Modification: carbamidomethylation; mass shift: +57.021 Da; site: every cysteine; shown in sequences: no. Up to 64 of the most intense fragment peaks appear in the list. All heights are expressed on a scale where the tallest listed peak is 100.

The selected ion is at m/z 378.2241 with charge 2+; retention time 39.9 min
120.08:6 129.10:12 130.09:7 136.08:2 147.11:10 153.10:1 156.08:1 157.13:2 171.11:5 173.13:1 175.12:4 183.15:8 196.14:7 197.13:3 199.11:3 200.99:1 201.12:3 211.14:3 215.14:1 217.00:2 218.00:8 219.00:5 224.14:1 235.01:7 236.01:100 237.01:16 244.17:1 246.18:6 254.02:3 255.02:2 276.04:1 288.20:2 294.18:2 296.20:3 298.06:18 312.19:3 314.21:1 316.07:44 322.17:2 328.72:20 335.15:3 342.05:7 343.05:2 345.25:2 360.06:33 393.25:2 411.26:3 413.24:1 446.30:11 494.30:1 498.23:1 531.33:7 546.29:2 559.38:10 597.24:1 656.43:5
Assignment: (pyro)-QIGSVIR
Est. probability: 90%
Modified residues: cyclisation to pyroglutamate on the N-terminus | Bonds covered: 3 of 6 | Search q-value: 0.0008 | Organism: Homo sapiens | Neutral mass: 754.434 Da
Interpreted peaks:
120.08 6 unassigned
129.10 12 unassigned
130.09 7 unassigned
136.08 2 unassigned
147.11 10 unassigned
153.10 1 unassigned
156.08 1 unassigned
157.13 2 unassigned
171.11 5 unassigned
173.13 1 unassigned
175.12 4 y1
183.15 8 unassigned
196.14 7 unassigned
197.13 3 a2
199.11 3 unassigned
200.99 1 unassigned
201.12 3 unassigned
211.14 3 unassigned
215.14 1 unassigned
217.00 2 unassigned
218.00 8 unassigned
219.00 5 unassigned
224.14 1 unassigned
235.01 7 unassigned
236.01 100 unassigned
237.01 16 unassigned
244.17 1 unassigned
246.18 6 unassigned
254.02 3 unassigned
255.02 2 unassigned
276.04 1 unassigned
288.20 2 y2
294.18 2 unassigned
296.20 3 unassigned
298.06 18 unassigned
312.19 3 unassigned
314.21 1 unassigned
316.07 44 unassigned
322.17 2 unassigned
328.72 20 unassigned
335.15 3 unassigned
342.05 7 unassigned
343.05 2 unassigned
345.25 2 unassigned
360.06 33 unassigned
393.25 2 unassigned
411.26 3 unassigned
413.24 1 unassigned
446.30 11 unassigned
494.30 1 unassigned
498.23 1 unassigned
531.33 7 y5
546.29 2 unassigned
559.38 10 unassigned
597.24 1 unassigned
656.43 5 unassigned

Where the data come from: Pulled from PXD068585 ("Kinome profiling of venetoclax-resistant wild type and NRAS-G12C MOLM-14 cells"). organism=Homo sapiens. The sample: strain: MOLM-14; material: cells; genotype: NRAS G12C; extract: multiplexed kinase inhibitor bead enrichment. The digestion used trypsin. Spectra were recorded on Q Exactive HF using HCD fragmentation.